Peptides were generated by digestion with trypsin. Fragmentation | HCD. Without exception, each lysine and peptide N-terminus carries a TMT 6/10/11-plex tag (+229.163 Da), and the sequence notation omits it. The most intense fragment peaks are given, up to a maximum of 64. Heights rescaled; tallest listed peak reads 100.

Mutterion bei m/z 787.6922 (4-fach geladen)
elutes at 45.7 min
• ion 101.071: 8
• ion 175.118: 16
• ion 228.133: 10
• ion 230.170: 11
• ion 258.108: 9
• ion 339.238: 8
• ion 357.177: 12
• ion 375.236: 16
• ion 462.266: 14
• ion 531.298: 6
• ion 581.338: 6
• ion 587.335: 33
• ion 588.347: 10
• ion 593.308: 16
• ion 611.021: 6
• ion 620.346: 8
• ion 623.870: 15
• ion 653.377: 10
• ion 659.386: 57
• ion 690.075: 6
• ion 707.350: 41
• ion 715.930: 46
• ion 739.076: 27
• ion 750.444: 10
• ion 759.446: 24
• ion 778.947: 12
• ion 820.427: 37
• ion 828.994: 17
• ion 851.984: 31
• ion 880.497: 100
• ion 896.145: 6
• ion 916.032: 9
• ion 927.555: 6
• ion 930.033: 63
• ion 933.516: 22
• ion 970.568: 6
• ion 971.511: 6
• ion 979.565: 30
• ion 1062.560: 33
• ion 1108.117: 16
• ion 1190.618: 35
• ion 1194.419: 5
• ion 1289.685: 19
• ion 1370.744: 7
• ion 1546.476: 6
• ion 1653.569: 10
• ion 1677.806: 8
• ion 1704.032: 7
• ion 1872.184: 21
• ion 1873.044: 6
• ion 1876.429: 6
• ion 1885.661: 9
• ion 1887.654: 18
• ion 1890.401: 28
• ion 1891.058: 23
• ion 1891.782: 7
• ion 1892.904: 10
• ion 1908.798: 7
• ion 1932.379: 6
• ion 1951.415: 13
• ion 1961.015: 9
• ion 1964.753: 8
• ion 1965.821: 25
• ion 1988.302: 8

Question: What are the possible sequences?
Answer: VLPITIHGDAAISGQGVVQELLNMSTVR
Match probability: 0.99

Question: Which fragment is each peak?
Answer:
101.071  imm Q
175.118  y1
228.133  VQ internal
230.170  cleaved tag
258.108  QE internal
357.177  VQE internal
375.236  y3
462.266  y4
588.347  b9^2+
593.308  y5
623.870  b10^2+
659.386  b11^2+
707.350  y6
715.930  b12^2+
750.444  b13-H2O^2+
759.446  b13^2+
778.947  b14-H2O^2+
820.427  y7
851.984  b15^2+
880.497  b16^2+
930.033  b17^2+
933.516  y8
970.568  b18-H2O^2+
979.565  b18^2+
1062.560  y9
1108.117  b20^2+
1190.618  y10
1289.685  y11
1370.744  y12-H2O

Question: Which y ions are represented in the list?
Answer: y1, y3, y4, y5, y6, y7, y8, y9, y10 and y11.

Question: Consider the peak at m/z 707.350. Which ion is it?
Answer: m/z 707.350 corresponds to y6, i.e. the last 6 residues (NMSTVR), charge 1+.

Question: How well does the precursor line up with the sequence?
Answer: Error in ppm: +2.3 (calculated m/z 787.6904).

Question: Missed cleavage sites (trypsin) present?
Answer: No missed sites.